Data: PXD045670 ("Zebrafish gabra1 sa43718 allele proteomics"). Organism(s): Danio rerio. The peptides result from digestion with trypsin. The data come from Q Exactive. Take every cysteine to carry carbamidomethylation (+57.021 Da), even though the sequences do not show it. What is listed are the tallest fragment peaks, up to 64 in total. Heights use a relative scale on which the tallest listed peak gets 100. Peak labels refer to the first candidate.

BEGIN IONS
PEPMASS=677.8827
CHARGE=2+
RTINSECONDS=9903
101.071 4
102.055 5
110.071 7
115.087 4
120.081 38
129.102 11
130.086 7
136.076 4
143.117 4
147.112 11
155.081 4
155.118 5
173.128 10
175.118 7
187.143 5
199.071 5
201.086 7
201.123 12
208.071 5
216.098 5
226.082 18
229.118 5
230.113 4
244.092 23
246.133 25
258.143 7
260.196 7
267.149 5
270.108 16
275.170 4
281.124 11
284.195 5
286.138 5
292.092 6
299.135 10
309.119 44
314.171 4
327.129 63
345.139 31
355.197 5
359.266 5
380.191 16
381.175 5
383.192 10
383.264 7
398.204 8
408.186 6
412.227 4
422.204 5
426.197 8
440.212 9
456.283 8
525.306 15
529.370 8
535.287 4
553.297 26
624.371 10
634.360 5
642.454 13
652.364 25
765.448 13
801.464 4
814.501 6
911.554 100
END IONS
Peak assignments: y1 +K 147.112, y2 +L 260.196, y3 +V 359.266, y5 +GL 529.370, y6 +L 642.454, y8 +GD 814.501, y9 +P 911.554, y9++ 456.283, b2 +EN 244.092, b3 +T 345.139, y1-H2O 129.102, y1-NH3 130.086, b2-H2O 226.082, b3-H2O 327.129, b4-H2O 426.197, a1 102.055, a2 216.098, PG internal 155.081, TV-CO internal 173.128, TV internal 201.123, DL internal 229.118, PGD internal 270.108, LGL internal 284.195, GDL internal 286.138, TVPG internal 355.197, PGDL internal 383.192, LGLV internal 383.264, PGDLG internal 440.212, PGDLGL internal 553.297
Call: ENTVPGDLGLVLK
Match confidence: very strong
PTMs: none
Formula: C60H103N15O20
Calculated monoisotopic mass: 1353.7504 Da
Mass error: +0.3 ppm
Residues whose order the peaks leave open: E1-N2, G6-D7, G9-L10